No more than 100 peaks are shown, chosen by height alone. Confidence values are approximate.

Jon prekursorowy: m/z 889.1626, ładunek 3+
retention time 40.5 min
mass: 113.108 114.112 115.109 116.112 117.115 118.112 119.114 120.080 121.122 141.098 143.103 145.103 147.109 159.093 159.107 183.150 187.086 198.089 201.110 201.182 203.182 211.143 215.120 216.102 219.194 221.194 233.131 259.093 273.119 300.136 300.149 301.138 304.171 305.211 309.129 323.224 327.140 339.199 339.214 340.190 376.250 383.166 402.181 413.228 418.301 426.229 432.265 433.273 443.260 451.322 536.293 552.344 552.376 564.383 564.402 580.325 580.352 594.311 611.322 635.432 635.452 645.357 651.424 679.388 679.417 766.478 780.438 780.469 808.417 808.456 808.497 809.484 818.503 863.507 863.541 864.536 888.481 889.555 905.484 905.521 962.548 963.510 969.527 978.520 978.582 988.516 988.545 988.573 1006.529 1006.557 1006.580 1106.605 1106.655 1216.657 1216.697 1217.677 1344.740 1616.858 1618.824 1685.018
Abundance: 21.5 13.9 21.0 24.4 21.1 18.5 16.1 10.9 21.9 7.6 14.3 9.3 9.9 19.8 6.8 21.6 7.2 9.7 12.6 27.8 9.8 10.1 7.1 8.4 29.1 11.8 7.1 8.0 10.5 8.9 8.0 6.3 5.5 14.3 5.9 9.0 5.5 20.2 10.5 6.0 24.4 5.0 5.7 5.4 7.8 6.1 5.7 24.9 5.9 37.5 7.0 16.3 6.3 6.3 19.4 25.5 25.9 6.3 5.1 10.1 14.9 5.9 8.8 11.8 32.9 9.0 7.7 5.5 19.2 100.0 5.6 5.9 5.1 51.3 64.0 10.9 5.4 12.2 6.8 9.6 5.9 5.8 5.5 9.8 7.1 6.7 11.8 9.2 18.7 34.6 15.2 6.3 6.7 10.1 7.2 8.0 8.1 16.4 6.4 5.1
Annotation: reporter (113.108), reporter (114.112), reporter (115.109), reporter (116.112), reporter (117.115), reporter (118.112), reporter (119.114), reporter (121.122), immonium W (159.093), internal SQG (273.119), b1 (376.250), y5++ (432.265), b2 (433.273), y1 (451.322), a3 (552.344), y2 (564.402), b3 (580.352), internal PIQSQG (611.322), y3 (635.432), b4 (679.417), y4 (766.478), b5 (808.456), y5 (863.541), b6 (905.521), b7-H2O (988.545), b7 (1006.557), y7 (1106.655), b9 (1216.697), y8-NH3 (1217.677), b10 (1344.740), b13 (1616.858)
Top candidate: [iTRAQ8plex]-AGFVEPTPIQSQGWPMALK[iTRAQ8plex]
Posterior probability: 99%
Alternative assignments: n/a
PTMs: an iTRAQ 8-plex tag on the N-terminus and an iTRAQ 8-plex tag on K19
Calculated monoisotopic mass: 2664.4559 Da
Stretches of unproven order: P8-I9, S11-Q12

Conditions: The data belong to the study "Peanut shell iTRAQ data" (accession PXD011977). This sample is of Arachis hypogaea origin. Sample conditions: run type: fraction series; material: shell; extract: high-pH reversed-phase peptide fraction; itraq channels: mixed treatment conditions. Protease for the digest: trypsin. Data were collected on TripleTOF 5600.